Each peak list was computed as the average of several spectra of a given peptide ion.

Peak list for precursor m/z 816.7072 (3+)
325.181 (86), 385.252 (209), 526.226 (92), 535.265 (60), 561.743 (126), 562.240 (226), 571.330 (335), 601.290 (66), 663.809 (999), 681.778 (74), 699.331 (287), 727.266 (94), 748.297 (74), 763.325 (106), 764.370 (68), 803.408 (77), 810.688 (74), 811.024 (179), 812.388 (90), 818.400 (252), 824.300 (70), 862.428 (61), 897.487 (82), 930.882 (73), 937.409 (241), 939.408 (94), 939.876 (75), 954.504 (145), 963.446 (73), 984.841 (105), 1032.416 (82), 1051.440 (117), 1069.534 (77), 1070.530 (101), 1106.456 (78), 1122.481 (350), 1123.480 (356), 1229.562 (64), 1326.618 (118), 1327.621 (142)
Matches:
- MEVHDDPLNAPC[Carbamidomethyl]DGPTQWPLR [very strong, 99%]
Modifications: carbamidomethylation on C12; Chemical formula: C105H158N30O34S2
Fragment ions: 663.809: y(11)++ | 1123.480: b(10) 13C | 1122.481: b(10) | 571.330: y(4) | 699.331: y(12)++ | 937.409: b(8) | 385.252: y(3) | 811.024: precursor-NH3+++ | 954.504: y(8) | 1327.621: y(11) 13C | 561.743: b(10)++ | 1326.618: y(11) | 1051.440: b(9) | 1070.530: y(9) 13C | 727.266: b(6) | 526.226: b(9)++ | 325.181: int(PLN) | 897.487: y(7) | 1032.416: b(18)++ | 1069.534: y(9) | 681.778: b(12)-NH3++ | 810.688: precursor-H2O+++ | 930.882: b(17)-NH3++ | 1229.562: y(10) | 535.265: y(9)++

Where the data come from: This one is from Zea mays. Fragmentation type: CID.